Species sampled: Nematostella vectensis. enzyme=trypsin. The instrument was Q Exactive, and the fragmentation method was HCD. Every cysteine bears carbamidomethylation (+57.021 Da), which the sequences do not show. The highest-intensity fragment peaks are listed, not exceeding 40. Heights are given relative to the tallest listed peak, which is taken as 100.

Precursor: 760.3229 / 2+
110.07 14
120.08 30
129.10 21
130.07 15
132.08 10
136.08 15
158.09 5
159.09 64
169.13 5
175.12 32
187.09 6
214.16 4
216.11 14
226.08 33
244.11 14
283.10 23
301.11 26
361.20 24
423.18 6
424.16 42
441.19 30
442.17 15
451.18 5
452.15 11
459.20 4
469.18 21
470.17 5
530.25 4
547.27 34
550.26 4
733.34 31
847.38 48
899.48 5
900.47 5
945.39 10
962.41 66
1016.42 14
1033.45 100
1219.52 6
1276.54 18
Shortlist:
  ENGWADNGEWWR (prob. 0.99)
Modifications: none
Elemental formula: C68H86N20O21
Matched intensity: 71%
Protein: Angiotensin-converting enzyme (NEMVEDRAFT_v1g190941, A7SKY7)
Protein positions: 660-671
Organism: Nematostella vectensis
Neutral mass: 1518.631 Da
Residues the ladder does not order: E1-N2, G8-E9
Explained peaks:
| m/z | ion |
|---|---|
| 158.09 | y1-NH3 |
| 159.09 | immonium W |
| 175.12 | y1 |
| 216.11 | internal GW-CO |
| 226.08 | b2-H2O |
| 244.11 | internal GW |
| 283.10 | b3-H2O |
| 301.11 | b3 |
| 361.20 | y2 |
| 469.18 | b4-H2O |
| 470.17 | b4-NH3 |
| 530.25 | y3-NH3 |
| 547.27 | y3 |
| 733.34 | y5 |
| 847.38 | y6 |
| 945.39 | y7-NH3 |
| 962.41 | y7 |
| 1016.42 | y8-NH3 |
| 1033.45 | y8 |
| 1219.52 | y9 |
| 1276.54 | y10 |